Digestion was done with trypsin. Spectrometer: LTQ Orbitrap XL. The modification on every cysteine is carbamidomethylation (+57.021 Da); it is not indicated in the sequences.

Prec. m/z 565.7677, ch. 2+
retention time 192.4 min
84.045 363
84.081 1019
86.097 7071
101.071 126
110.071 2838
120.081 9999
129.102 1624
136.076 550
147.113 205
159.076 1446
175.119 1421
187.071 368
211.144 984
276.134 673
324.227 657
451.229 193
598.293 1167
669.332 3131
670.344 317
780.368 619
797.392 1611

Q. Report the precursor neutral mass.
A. The calculation (m/z − 1.00728) × 2 returns 1129.521 Da.

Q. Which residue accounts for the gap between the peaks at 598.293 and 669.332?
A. Here the gap is 71.039, a match for alanine (A) with its residue mass of 71.037.

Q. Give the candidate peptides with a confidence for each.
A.
  DAFQAFFER | secure

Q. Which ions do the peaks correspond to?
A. immonium E-H2O 84.045, immonium Q 101.071, immonium F 120.081, a2 159.076, y1 175.119, b2 187.071, internal-FQ 276.134, y3 451.229, y4 598.293, y5 669.332, y6-NH3 780.368, y6 797.392

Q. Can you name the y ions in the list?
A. y1, y3, y4, y5 and y6.

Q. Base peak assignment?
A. Ion immonium F is the peak at m/z 120.081: the immonium ion of phenylalanine.